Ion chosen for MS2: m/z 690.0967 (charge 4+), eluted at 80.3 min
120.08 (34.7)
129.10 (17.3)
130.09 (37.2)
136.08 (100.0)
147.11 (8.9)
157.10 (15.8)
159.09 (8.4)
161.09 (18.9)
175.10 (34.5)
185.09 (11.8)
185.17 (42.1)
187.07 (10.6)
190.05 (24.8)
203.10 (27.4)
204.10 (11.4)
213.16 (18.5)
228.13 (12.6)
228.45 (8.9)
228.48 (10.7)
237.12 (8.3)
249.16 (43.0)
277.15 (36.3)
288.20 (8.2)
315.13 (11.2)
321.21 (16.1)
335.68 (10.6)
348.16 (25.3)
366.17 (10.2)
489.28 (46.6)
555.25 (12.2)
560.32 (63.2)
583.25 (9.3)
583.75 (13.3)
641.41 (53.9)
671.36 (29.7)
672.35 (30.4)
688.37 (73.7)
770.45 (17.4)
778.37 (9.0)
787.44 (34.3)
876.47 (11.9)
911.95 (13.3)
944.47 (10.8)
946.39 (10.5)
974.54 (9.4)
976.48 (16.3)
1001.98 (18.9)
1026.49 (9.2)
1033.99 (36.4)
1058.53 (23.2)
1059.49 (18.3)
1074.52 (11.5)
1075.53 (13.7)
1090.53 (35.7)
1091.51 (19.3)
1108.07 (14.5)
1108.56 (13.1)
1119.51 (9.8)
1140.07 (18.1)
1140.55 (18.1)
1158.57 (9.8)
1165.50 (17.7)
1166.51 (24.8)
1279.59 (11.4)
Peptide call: TTYLVLDEADRMLDM(+15.99)GFEPQIRK (75%); alternatively TTYLVLDEADRM(+15.99)LDMGFEPQIRK (20%)
Same sequence; the site is what is uncertain.
Protein's organism: Homo sapiens
Neutral mass: 2756.358 Da
Ion assignments (first sequence): imm(F) at 120.08, y1-18 at 129.10, y1-17 at 130.09, imm(Y) at 136.08, y1 at 147.11, a2 at 175.10, b2-18 at 185.09, int. LV-28 at 185.17, int. AD at 187.07, b2 at 203.10, int. LV at 213.16, int. YL-28 at 249.16, int. YL at 277.15, y5(2+) at 321.21, b3-18 at 348.16, b3 at 366.17, y5 at 641.41, y6 at 770.45, y15(2+) at 911.95, y8 at 974.54, y16(2+) at 976.48, y17-64(2+) at 1001.98, y17(2+) at 1033.99, y18-64(2+) at 1058.53, y18(2+) at 1090.53, y19(2+) at 1140.07

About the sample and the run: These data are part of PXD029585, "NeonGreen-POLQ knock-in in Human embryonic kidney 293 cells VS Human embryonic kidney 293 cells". The sample comes from Homo sapiens. Experimental condition: strain: HEK-293T; material: nuclear extract; extract: mNeonGreen-Trap immunoprecipitation. The peptides result from digestion with trypsin. Instrument: Orbitrap Exploris 480 (fragmentation by HCD).